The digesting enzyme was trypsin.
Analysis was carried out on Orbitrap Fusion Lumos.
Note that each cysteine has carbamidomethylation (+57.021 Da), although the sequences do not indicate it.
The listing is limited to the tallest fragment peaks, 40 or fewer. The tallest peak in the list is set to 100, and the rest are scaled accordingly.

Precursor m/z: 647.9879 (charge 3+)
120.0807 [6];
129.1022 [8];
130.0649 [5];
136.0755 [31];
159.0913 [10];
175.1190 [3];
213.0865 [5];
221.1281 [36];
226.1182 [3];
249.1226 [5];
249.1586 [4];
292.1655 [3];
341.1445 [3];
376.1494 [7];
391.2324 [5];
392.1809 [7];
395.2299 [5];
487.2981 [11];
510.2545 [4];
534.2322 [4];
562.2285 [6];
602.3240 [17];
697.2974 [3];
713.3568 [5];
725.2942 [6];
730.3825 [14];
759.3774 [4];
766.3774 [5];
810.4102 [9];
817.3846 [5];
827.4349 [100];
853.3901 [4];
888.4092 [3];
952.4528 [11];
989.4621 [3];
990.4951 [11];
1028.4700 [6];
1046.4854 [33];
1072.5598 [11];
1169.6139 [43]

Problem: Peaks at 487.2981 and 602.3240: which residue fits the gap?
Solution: Difference 115.0259, in line with aspartate (D) (residue mass 115.0269).

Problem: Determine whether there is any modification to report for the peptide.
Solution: None.

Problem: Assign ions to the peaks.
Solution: 136.0755 is immonium Y | 159.0913 is immonium W | 175.1190 is y1 | 213.0865 is internal PD | 226.1182 is internal PQ | 292.1655 is b2 | 341.1445 is internal PQD | 376.1494 is internal PDY | 391.2324 is b3 | 487.2981 is y4 | 562.2285 is internal PDYW | 602.3240 is y5 | 713.3568 is y6-NH3 | 725.2942 is internal PDYWY | 730.3825 is y6 | 766.3774 is b6 | 810.4102 is y7-NH3 | 817.3846 is y13-NH3++ | 827.4349 is y7 | 952.4528 is b7 | 990.4951 is y8

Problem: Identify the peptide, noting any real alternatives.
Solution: YKVPDYWYPQDLQAR
How sure: secure, 99%

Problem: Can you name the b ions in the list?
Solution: b2, b3, b6 and b7.

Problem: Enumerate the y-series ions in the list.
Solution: y1, y4, y5, y6, y7 and y8.

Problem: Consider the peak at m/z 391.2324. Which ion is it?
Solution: Peak at m/z 391.2324, assigned b3: the first 3 residues (YKV), charge 1+.